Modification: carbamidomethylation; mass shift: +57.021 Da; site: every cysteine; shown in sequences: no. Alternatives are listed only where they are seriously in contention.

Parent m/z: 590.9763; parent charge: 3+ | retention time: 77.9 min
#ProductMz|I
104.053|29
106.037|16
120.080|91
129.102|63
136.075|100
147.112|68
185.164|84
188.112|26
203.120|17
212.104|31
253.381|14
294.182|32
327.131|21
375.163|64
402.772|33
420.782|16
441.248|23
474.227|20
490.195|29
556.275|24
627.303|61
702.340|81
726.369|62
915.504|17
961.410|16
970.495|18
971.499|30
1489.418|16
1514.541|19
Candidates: {"VIDPNYVLMVADFFK": "firm"}
Mods: none
Molecular formula: C85H127N17O22S
Cleavages seen: 8 of 14
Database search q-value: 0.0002
Precursor neutral mass: 1769.907 Da
Order not fixed by the main ion series: V1-Y6, L8-M9
Fragment assignments:
147.112	y1
294.182	y2
441.248	y3
556.275	y4
627.303	y5
726.369	y6
970.495	y8
702.340	b6
129.102	y1-H2O
185.164	a2
375.163	internal PNY
474.227	internal PNYV
104.053	imm. M
120.080	imm. F
136.075	imm. Y

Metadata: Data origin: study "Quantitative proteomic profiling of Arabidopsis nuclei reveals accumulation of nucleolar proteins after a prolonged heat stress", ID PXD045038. The sample was prepared from Arabidopsis thaliana. The study asks how heat stress changes the nuclear proteome of Arabidopsis seedlings. Nuclei were isolated from 15-day-old Col-0 seedlings at 22 °C, after 37 °C for 4 h or 24 h, and after 24 h recovery at 22 °C, with three biological replicates each, and analysed by label-free quantification. Sample details: strain: Col-0; material: seedling nuclei; time: 15-day-old seedlings; medium: MS medium with 1% sucrose; extract: nuclear protein extract. Protease: trypsin. What were the spectra measured on? Q Exactive Plus.